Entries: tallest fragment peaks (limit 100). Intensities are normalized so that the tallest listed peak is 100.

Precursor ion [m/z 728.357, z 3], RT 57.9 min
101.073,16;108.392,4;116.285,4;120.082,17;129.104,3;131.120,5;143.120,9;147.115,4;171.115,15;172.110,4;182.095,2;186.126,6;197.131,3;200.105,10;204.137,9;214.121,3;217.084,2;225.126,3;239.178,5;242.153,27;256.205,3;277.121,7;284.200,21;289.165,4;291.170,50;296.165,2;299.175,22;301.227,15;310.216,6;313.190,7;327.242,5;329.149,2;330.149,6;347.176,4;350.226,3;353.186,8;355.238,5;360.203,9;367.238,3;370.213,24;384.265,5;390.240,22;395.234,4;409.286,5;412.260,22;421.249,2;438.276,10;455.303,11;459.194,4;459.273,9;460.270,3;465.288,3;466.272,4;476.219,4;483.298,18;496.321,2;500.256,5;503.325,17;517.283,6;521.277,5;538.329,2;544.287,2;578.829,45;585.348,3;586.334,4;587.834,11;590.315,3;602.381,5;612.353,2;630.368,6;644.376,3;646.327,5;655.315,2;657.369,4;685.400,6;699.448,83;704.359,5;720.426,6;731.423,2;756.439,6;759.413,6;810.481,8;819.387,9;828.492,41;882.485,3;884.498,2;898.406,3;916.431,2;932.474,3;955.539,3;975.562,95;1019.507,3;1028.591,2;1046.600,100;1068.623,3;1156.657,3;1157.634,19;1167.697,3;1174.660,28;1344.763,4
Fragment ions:
120.082,immonium F
360.203,y4
819.387,y8
459.273,y5
704.359,y7
289.165,y3
1019.507,y10
590.315,y6
932.474,y9
916.431,b8
Match: ENSHTFLSFTSLDNMVAGGR
ID confidence: fairly high, 90%
Chemical formula: C93H143N27O32S; Theoretical neutral mass: 2182.0113 Da; Explained intensity: 6%; Bonds covered: 9 of 19; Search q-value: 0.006; Protein match: DegV family protein (KII88_07730, A0AB35G0E2); Protein's organism: Leuconostoc gelidum; Neutral mass: 2182.049 Da

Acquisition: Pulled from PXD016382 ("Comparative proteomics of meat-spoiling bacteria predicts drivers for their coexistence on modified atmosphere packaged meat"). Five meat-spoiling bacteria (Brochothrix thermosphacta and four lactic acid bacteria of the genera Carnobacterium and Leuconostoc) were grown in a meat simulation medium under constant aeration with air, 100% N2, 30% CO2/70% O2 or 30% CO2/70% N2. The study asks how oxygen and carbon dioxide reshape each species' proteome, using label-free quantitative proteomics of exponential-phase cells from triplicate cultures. Conditions of this sample: material: bacterial cells; medium: meat simulation medium; time: exponential growth phase. Proteolysis: trypsin. Mass spectrometer Q Exactive HF-X, fragmentation HCD.